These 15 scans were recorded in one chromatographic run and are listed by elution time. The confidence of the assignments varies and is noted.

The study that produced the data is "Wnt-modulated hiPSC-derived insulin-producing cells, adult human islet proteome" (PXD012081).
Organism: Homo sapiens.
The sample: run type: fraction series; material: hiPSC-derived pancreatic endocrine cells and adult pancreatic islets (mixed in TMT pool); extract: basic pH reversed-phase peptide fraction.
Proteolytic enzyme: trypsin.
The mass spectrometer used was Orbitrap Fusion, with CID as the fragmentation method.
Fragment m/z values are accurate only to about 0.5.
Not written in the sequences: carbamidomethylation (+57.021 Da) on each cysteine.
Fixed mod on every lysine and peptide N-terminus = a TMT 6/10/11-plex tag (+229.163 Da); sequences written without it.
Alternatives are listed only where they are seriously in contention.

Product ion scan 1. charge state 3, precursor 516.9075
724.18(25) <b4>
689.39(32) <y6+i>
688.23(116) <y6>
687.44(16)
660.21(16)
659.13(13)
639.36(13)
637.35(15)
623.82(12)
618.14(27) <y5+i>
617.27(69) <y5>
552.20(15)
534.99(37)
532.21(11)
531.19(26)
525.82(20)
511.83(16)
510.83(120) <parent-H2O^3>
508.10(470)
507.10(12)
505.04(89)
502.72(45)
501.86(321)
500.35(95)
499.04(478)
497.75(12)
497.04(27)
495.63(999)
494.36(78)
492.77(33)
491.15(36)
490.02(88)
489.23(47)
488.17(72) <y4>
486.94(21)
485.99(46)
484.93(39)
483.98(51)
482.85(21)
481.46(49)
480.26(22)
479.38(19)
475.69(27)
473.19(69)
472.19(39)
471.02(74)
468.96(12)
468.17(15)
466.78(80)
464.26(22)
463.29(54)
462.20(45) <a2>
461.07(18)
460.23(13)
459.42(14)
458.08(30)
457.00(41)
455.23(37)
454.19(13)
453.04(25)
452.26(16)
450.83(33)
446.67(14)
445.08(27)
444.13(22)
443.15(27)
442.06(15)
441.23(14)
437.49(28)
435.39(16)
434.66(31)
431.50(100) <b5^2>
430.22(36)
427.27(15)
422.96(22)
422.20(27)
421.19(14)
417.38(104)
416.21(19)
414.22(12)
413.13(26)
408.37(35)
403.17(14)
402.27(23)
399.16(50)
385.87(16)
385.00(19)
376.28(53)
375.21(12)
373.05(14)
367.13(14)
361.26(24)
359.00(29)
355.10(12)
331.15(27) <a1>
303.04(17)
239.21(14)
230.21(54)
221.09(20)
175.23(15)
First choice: EMM(ox)SHAEGQQR, 0.85 or EM(ox)MSHAEGQQR, 0.10
Positional isomers that this scan does not fully resolve.
Precursor mass error: -1.1 ppm
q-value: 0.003
Organism: Homo sapiens

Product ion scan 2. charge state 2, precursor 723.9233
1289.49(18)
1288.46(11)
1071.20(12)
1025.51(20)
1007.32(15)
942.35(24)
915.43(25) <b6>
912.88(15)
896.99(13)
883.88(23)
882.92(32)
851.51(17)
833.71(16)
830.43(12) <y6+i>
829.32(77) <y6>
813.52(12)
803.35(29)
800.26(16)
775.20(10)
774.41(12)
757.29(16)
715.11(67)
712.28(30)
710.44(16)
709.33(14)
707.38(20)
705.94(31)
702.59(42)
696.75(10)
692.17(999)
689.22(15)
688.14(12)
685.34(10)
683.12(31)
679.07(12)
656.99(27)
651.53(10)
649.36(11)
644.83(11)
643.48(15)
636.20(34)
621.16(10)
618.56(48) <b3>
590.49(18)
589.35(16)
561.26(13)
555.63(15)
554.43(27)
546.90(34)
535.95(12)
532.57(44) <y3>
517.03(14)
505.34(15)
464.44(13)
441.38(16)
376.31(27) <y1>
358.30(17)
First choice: QM(ox)LPAEGVK, 0.90
Precursor mass error: +0.2 ppm
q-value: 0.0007
Organism: Homo sapiens

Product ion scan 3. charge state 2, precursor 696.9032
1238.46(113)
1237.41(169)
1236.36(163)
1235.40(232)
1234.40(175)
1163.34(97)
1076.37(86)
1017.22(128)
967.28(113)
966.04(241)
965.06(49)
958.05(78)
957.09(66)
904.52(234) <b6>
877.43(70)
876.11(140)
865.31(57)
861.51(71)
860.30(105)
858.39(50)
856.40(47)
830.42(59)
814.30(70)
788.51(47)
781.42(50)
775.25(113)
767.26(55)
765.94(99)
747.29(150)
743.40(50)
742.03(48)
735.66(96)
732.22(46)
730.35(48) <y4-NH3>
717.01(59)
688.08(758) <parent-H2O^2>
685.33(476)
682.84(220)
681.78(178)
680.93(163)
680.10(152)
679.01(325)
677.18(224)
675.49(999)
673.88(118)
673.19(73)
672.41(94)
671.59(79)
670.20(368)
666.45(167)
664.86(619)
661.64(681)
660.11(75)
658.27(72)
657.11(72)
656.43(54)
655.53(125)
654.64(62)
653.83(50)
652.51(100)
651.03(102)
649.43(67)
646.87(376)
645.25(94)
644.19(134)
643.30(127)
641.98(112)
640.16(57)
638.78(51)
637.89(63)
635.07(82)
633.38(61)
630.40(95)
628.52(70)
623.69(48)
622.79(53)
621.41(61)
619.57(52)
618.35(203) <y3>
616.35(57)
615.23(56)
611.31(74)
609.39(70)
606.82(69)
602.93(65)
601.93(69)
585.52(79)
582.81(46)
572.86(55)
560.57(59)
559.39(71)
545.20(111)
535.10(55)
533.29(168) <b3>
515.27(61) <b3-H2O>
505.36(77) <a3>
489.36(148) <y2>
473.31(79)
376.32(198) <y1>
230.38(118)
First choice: SSEIEELK, 0.90
Precursor mass error: +0.4 ppm
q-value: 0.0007
Organism: Homo sapiens

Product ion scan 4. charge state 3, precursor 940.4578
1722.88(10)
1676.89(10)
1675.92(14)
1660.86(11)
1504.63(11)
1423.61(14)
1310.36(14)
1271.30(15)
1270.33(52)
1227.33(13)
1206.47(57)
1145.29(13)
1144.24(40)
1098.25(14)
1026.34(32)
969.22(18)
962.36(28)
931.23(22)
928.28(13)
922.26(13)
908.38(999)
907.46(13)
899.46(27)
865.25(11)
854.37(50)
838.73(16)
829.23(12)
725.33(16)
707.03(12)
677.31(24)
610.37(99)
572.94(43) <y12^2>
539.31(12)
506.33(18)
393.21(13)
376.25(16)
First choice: SSTATPGVTSGPSASGTPPSEGGGGSFPR, 0.60

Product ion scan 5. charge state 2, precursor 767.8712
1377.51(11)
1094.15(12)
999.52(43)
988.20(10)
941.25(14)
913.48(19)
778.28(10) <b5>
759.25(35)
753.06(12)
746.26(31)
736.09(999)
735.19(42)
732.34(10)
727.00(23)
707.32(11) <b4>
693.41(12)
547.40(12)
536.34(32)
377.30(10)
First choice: FGLCAYM(ox)SQGR, 0.90
Precursor mass error: +0.5 ppm
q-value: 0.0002
Organism: Homo sapiens

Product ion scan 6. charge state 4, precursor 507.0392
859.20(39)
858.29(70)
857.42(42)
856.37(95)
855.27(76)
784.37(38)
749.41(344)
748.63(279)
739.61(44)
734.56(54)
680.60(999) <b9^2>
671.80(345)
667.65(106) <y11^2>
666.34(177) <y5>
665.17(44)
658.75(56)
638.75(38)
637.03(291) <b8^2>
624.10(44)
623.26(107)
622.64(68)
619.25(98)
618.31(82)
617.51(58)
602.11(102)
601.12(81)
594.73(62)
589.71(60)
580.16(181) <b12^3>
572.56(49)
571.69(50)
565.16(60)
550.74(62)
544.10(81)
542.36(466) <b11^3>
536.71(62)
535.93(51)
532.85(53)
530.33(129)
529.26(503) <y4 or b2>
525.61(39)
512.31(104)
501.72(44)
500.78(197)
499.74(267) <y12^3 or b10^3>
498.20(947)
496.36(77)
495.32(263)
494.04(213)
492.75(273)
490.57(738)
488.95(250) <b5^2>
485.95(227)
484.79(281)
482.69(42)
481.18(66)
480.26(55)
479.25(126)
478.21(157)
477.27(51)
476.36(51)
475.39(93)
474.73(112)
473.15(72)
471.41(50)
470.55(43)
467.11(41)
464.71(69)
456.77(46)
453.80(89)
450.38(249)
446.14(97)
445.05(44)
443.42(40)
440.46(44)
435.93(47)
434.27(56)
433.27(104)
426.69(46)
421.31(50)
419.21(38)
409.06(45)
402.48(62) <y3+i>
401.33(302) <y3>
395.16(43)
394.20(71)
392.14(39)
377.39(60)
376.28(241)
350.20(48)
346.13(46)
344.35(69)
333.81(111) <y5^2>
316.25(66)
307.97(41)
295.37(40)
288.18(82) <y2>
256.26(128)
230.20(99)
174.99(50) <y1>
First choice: WLYQRPQASHQLLR, 0.99
Precursor mass error: +0.3 ppm
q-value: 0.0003
Organism: Homo sapiens

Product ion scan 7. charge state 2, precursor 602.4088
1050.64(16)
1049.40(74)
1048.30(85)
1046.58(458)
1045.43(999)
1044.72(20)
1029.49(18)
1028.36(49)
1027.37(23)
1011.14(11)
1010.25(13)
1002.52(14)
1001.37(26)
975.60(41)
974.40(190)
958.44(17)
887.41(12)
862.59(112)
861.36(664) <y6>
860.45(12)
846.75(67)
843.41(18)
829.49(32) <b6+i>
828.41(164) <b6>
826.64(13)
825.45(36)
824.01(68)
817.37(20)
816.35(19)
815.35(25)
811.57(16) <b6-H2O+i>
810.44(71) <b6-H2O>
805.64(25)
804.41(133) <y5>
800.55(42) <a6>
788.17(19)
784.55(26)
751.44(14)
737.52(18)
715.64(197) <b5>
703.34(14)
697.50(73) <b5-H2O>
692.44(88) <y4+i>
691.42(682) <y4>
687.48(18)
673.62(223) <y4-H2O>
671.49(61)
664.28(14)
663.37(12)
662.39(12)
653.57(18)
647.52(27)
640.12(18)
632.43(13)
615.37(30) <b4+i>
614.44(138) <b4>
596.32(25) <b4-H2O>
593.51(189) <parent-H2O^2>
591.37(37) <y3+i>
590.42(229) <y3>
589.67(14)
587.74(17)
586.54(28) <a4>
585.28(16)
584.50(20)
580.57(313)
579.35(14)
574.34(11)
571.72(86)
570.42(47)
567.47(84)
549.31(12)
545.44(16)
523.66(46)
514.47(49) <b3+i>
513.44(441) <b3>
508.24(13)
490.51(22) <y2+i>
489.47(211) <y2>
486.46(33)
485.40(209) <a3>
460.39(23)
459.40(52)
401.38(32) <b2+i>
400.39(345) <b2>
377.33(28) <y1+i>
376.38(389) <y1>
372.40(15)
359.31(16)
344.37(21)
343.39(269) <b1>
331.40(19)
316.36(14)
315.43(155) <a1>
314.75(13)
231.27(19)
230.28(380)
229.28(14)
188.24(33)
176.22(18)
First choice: LGITTIK, 0.99
Precursor mass error: +2.2 ppm
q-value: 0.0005
Organism: Homo sapiens

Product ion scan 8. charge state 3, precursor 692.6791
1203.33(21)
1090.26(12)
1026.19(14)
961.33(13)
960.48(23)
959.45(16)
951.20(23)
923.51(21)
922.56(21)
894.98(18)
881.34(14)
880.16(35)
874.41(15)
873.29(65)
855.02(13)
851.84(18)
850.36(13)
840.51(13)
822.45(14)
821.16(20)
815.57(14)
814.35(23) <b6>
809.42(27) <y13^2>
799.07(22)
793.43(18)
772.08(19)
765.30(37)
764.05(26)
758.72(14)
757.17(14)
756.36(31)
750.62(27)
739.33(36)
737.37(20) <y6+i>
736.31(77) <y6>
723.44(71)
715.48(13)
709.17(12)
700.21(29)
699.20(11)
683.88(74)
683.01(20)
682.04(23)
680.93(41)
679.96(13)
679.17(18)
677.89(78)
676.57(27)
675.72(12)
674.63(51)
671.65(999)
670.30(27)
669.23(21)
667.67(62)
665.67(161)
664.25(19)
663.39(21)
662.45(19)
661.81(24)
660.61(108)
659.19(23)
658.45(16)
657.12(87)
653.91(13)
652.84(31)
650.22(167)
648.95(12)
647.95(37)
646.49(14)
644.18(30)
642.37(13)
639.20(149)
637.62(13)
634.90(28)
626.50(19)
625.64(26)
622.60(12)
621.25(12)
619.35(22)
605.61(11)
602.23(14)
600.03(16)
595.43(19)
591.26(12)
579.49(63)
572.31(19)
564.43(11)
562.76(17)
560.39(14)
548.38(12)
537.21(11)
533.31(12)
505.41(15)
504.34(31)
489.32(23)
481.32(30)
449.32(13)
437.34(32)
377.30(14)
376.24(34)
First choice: DGGLQNM(ox)ELHGMIM(ox)LR, 0.80 or DGGLQNM(ox)ELHGM(ox)IMLR, 0.10
Positional isomers that this scan does not fully resolve.
Organism: Homo sapiens

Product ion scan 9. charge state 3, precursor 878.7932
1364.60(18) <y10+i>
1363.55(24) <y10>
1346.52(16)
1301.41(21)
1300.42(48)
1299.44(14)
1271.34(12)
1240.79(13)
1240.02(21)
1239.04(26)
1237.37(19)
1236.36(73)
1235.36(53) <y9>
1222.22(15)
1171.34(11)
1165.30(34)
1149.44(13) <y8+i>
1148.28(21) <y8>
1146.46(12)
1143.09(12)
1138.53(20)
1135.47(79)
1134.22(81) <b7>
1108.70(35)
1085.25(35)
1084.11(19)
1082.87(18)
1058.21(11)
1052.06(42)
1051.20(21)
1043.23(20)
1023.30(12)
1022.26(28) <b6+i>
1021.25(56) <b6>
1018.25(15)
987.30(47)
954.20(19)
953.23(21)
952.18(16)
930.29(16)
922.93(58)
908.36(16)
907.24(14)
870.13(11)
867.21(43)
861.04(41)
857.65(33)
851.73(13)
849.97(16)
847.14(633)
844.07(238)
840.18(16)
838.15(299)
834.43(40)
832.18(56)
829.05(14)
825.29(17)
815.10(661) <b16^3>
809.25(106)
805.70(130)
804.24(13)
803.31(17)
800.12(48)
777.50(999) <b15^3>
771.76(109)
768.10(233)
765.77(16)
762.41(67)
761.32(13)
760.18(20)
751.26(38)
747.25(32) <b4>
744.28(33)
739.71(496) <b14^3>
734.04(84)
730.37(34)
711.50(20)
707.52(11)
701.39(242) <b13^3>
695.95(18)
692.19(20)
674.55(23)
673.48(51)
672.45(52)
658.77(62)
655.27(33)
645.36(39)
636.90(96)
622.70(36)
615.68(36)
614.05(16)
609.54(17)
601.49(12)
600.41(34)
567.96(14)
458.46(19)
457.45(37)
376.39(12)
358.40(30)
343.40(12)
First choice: IQEFCNLHQSKEENLISS, 0.90
Precursor mass error: +2.0 ppm
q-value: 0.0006
Organism: Homo sapiens

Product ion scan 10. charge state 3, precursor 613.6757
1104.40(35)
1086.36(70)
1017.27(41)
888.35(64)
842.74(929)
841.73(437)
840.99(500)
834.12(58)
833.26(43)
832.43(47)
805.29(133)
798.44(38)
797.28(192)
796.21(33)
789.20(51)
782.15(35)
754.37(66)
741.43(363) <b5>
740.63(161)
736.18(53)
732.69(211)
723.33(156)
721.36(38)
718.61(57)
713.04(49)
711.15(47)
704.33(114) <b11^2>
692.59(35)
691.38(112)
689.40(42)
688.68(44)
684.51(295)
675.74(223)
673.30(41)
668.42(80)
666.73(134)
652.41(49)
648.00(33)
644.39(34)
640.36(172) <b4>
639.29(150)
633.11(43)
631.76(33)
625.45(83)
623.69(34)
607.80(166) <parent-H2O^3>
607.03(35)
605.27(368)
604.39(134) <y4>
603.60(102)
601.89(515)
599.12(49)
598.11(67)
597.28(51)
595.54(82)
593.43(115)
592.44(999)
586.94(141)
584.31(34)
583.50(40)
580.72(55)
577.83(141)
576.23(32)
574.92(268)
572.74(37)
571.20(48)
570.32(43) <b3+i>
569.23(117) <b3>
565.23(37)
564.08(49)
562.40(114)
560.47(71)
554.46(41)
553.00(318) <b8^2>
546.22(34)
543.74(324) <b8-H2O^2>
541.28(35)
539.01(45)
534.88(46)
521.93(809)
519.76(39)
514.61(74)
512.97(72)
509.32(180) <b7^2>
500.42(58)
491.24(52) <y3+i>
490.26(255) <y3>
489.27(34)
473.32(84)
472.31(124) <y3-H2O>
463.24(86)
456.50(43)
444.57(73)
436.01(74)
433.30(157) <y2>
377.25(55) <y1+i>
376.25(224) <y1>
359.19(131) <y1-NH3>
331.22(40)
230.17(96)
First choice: LLLATM(ox)ESMNGGK, 0.99
Precursor mass error: +0.3 ppm
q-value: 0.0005
Organism: Homo sapiens

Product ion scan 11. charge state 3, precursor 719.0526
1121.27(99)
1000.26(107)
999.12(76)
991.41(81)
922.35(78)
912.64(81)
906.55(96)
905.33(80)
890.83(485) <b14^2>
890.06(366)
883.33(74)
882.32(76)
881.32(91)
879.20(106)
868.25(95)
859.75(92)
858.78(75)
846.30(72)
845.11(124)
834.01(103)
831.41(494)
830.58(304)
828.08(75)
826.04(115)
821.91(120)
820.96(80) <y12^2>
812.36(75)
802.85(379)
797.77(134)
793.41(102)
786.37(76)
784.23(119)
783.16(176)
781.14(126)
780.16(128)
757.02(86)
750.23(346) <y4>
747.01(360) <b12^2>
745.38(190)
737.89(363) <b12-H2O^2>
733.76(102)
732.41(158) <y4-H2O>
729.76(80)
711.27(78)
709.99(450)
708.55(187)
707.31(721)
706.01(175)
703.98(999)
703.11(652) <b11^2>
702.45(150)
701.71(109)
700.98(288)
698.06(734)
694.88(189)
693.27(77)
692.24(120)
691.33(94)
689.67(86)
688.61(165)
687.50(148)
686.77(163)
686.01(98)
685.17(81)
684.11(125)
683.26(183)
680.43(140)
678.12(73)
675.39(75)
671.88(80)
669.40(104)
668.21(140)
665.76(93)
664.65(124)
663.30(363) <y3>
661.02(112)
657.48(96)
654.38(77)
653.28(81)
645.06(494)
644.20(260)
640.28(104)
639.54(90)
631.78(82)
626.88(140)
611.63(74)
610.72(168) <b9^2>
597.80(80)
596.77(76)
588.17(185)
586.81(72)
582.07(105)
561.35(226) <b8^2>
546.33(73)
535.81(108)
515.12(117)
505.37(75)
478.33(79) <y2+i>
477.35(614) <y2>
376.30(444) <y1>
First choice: VGEYSNLEVNASWTK, 0.99
Precursor mass error: -0.1 ppm
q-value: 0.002
Organism: Homo sapiens

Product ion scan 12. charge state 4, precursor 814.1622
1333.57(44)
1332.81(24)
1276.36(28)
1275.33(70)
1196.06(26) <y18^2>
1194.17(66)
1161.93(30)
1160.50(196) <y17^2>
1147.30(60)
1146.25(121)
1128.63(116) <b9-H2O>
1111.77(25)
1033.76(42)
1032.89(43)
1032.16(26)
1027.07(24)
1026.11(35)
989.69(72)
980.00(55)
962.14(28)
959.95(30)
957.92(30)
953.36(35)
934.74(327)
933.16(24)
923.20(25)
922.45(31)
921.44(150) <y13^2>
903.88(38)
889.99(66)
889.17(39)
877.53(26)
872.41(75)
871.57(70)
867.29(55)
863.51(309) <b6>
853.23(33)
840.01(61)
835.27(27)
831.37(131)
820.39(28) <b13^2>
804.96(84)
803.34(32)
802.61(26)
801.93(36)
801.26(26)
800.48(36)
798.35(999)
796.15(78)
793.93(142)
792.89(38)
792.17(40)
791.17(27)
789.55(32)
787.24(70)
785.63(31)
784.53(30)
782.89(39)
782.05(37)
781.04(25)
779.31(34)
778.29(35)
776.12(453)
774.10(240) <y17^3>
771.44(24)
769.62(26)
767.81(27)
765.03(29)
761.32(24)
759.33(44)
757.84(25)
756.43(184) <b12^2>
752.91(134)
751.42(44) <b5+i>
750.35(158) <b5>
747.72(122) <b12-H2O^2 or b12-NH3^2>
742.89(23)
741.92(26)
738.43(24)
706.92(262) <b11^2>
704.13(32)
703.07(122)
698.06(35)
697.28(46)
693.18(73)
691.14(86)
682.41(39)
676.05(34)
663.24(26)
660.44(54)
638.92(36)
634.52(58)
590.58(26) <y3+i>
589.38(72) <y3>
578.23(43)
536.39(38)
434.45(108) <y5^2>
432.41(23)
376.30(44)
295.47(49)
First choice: FTGTNIAPDEHVQPQLM(ox)FDYDGKR, 0.99
Precursor mass error: -2.5 ppm
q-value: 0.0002
Organism: Homo sapiens

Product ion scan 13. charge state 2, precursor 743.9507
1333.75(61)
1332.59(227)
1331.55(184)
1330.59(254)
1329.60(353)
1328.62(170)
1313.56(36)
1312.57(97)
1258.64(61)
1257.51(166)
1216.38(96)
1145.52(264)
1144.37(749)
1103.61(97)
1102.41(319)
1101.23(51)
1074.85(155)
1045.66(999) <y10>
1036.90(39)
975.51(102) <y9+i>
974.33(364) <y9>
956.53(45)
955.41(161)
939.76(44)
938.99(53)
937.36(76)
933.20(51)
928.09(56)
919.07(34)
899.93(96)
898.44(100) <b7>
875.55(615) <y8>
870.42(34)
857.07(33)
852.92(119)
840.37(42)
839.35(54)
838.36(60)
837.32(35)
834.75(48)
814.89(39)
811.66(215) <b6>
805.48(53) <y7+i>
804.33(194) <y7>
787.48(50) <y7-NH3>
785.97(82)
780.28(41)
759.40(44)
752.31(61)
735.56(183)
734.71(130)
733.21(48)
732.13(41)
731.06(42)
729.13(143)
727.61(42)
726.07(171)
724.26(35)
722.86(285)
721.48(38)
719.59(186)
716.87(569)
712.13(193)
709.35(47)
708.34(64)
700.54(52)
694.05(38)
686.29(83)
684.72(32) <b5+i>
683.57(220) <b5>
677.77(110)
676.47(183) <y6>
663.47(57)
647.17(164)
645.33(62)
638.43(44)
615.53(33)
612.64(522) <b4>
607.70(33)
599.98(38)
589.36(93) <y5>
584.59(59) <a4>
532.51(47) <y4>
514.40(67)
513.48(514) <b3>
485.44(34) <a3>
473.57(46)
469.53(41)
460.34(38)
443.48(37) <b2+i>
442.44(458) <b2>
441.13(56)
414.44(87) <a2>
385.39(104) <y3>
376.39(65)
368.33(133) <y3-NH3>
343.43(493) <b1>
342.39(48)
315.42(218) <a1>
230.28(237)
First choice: LVAVAQSGFPLR, 0.99
Precursor mass error: -0.1 ppm
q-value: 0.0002
Organism: Homo sapiens

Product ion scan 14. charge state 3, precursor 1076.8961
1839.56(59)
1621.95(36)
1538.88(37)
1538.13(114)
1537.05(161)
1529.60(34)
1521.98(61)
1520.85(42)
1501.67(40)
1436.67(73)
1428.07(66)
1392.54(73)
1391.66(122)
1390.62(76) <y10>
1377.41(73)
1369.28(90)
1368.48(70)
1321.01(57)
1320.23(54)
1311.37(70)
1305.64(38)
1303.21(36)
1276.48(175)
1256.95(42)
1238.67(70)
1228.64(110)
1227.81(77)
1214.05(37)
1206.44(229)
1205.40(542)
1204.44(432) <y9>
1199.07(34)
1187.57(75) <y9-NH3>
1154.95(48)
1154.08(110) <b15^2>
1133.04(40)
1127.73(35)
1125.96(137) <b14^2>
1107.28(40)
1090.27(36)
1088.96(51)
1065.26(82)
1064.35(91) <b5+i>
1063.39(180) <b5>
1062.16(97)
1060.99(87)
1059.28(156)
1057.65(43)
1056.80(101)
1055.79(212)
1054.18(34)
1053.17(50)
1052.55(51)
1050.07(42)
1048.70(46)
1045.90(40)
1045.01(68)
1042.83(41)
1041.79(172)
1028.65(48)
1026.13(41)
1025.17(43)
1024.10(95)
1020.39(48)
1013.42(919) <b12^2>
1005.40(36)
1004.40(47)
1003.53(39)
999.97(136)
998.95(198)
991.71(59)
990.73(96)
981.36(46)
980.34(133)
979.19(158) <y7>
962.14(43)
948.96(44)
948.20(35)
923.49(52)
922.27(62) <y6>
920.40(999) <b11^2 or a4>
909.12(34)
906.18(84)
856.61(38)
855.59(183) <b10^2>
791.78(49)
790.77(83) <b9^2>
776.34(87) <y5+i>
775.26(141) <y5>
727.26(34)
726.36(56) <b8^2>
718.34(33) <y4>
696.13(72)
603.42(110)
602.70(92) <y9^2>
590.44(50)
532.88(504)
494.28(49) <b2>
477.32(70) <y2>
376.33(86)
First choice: TYPKDPYQEEEWPQGFGQLTK, 0.99
Precursor mass error: -2.6 ppm
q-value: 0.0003
Organism: Homo sapiens

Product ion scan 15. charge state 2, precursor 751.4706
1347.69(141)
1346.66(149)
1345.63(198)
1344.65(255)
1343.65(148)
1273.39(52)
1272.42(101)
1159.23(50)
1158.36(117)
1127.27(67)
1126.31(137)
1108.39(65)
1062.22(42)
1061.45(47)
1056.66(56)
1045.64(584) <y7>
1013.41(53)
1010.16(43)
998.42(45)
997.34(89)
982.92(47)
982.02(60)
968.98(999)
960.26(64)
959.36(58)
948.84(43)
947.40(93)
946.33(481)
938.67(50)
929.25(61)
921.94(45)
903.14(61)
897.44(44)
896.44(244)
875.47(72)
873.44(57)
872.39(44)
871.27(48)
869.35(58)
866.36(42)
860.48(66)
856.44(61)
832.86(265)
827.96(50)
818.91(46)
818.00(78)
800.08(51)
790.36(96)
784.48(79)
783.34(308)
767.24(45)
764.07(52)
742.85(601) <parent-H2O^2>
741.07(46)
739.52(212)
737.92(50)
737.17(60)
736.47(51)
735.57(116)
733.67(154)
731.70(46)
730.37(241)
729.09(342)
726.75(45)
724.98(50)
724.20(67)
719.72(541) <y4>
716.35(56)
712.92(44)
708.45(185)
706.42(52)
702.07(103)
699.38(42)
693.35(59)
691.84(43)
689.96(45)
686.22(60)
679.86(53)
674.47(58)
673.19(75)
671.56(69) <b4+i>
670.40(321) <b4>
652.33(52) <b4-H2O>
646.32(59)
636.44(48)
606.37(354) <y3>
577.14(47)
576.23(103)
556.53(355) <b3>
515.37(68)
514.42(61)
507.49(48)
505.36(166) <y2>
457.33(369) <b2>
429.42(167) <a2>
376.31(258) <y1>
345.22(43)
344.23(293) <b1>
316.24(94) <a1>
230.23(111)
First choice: NIVNLLTEK, 0.99
Precursor mass error: -1.0 ppm
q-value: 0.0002
Organism: Homo sapiens